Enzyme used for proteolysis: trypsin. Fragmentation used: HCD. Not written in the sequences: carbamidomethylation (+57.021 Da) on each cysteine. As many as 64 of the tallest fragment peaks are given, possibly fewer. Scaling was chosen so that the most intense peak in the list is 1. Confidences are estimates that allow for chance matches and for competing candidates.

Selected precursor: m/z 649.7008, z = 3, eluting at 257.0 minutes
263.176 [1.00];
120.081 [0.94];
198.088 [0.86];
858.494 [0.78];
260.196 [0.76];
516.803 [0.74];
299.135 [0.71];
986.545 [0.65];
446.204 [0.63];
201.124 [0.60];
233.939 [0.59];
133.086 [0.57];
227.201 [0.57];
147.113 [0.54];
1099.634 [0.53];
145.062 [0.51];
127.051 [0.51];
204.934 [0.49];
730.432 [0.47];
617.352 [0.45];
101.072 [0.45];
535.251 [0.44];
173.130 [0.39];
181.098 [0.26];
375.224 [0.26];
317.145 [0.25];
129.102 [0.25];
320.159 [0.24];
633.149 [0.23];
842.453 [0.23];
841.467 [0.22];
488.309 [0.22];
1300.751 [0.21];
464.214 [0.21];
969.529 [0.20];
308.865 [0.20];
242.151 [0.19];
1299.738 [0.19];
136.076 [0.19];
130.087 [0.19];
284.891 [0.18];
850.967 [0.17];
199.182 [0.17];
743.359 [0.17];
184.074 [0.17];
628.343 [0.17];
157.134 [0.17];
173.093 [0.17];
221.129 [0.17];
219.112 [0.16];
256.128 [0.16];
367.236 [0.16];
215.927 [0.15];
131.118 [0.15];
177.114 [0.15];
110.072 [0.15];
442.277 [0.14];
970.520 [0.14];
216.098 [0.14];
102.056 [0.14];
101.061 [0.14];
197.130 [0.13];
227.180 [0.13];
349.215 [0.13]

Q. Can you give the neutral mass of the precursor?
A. M = (m/z − 1.00728) × 3 = 1946.081 Da.

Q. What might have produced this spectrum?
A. (+43.01)-TATFAISILQQIELDLK [almost certain, 99%]

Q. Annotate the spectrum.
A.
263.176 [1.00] ?;
120.081 [0.94] Imm-F;
198.088 [0.86] b2-H2O;
858.494 [0.78] y7;
260.196 [0.76] y2;
516.803 [0.74] ?;
299.135 [0.71] b3-H2O;
986.545 [0.65] y8;
446.204 [0.63] b4-H2O;
201.124 [0.60] internal-IS;
233.939 [0.59] ?;
133.086 [0.57] ?;
227.201 [0.57] ?;
147.113 [0.54] y1;
1099.634 [0.53] y9;
145.062 [0.51] b1;
127.051 [0.51] ?;
204.934 [0.49] ?;
730.432 [0.47] y6;
617.352 [0.45] y5;
101.072 [0.45] Imm-Q;
535.251 [0.44] b5;
173.130 [0.39] internal-IS-CO;
181.098 [0.26] ?;
375.224 [0.26] y3;
317.145 [0.25] b3;
129.102 [0.25] y1-H2O;
320.159 [0.24] internal-ATF;
633.149 [0.23] ?;
842.453 [0.23] ?;
841.467 [0.22] y7-NH3;
488.309 [0.22] y4;
1300.751 [0.21] y11 13C;
464.214 [0.21] b4;
969.529 [0.20] y8-NH3;
308.865 [0.20] ?;
242.151 [0.19] internal-LQ;
1299.738 [0.19] y11;
136.076 [0.19] ?;
130.087 [0.19] y1-NH3;
284.891 [0.18] ?;
850.967 [0.17] ?;
199.182 [0.17] ?;
743.359 [0.17] ?;
184.074 [0.17] ?;
628.343 [0.17] ?;
157.134 [0.17] ?;
173.093 [0.17] internal-AT;
221.129 [0.17] ?;
219.112 [0.16] internal-FA;
256.128 [0.16] ?;
367.236 [0.16] ?;
215.927 [0.15] ?;
131.118 [0.15] ?;
177.114 [0.15] ?;
110.072 [0.15] ?;
442.277 [0.14] ?;
970.520 [0.14] ?;
216.098 [0.14] b2;
102.056 [0.14] Imm-E;
101.061 [0.14] ?;
197.130 [0.13] ?;
227.180 [0.13] ?;
349.215 [0.13] ?

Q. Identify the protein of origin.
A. Eukaryotic initiation factor 4A-I (EIF4A1, P60842), residues 83 to 99.

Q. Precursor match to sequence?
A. Compared with the calculated m/z (649.6981), the error amounts to +4.2 ppm.